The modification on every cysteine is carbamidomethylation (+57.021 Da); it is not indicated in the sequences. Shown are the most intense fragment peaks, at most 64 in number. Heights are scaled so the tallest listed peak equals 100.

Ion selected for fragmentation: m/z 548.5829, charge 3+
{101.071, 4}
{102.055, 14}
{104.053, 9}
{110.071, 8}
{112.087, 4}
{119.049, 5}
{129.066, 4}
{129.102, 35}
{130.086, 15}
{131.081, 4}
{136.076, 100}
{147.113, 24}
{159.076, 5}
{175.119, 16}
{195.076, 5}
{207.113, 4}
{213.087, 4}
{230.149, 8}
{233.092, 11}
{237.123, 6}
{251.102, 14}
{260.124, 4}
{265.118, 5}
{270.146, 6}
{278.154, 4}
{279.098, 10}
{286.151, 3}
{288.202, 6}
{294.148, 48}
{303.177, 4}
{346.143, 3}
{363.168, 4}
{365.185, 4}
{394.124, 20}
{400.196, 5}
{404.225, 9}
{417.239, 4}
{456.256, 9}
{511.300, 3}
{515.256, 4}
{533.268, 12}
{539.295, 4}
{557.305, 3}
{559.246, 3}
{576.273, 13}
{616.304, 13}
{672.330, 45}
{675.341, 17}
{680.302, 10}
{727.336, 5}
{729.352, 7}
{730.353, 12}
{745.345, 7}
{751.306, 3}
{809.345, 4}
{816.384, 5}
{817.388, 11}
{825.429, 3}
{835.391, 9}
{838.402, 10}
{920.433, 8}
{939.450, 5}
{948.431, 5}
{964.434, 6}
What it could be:
- RVAETDYEM[Oxidation]ETQR, probability 99%
Modified residues: oxidation on M9; Molecular formula: C66H106N20O27S; Monoisotopic mass: 1642.7257 Da; Share of listed intensity explained: 44%; Backbone bonds with an ion: 9 of 12; Species: Homo sapiens; Order not shown by the fragments: R1-E4
Marked peaks: {"immonium Q": 101.071, "immonium E": 102.055, "immonium M": 104.053, "immonium R-NH3": 112.087, "immonium Y": 136.076, "y1": 175.119, "y2-NH3": 286.151, "y2": 303.177, "y3": 404.225, "b4": 456.256, "y4-H2O": 515.256, "y4": 533.268, "b5-H2O": 539.295, "b5": 557.305, "y5-CH4SO": 616.304, "b6": 672.330, "y5": 680.302, "y6-CH4SO": 745.345, "y6": 809.345, "b7-H2O": 817.388, "b7": 835.391, "b8": 964.434}
Apparently also in the isolation window: RQDSLESMK (2+), giving y1 147.113, y2 278.154, y3 365.185, b3 400.196, b6 729.352, b7 816.384

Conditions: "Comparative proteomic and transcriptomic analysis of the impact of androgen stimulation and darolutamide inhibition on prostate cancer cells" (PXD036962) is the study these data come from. The sample was prepared from Homo sapiens. VCaP cells lysed in 5% SDS, trypsin digestion (S-trap), high-pH reverse phase fractionation into 6 fractions, 2 h nanoLC-MS/MS on Q Exactive Plus, label-free quantification with MaxQuant. Sample details: strain: VCaP; material: prostate cancer cell line. The peptides result from digestion with trypsin. Instrument: Q Exactive Plus; fragmentation: HCD.